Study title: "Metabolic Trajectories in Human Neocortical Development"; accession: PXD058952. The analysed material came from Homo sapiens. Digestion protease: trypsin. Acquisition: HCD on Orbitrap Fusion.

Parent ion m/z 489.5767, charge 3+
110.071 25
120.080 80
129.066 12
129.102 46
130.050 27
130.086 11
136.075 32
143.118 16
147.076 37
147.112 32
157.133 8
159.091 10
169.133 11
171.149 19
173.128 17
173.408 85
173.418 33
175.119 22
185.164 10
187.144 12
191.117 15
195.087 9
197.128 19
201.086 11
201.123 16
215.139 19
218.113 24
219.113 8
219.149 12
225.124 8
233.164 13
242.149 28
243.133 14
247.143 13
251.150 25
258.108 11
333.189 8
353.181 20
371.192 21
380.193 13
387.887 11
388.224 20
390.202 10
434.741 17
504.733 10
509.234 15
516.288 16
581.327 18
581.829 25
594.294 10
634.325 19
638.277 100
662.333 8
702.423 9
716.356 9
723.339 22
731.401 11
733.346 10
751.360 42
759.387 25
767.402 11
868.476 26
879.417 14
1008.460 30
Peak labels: 147.076 [y1]; 218.113 [y2]; 716.356 [y6]; 251.150 [b2]; 380.193 [b3]; 509.234 [b4]; 638.277 [b5]; 751.360 [b6]; 879.417 [b7]; 1008.460 [b8]; 504.733 [b8++]; 129.066 [y1-H2O]; 130.050 [y1-NH3]; 201.086 [y2-NH3]; 733.346 [b6-H2O]; 353.181 [int EIQ-H2O]; 371.192 [int EIQ]; 110.071 [Imm-H]
Suggested sequence: LHEEEIQELQAQ (0.99)
PTMs: none
Molecular formula: C62H99N17O24
Mass error: +2.3 ppm
Bonds covered: 9 of 11
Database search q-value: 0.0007
Protein match: Vimentin (VIM, P08670)
Peptide ends: one end was not made by the enzyme
Residues the ladder does not order: L1-H2, L9-Q10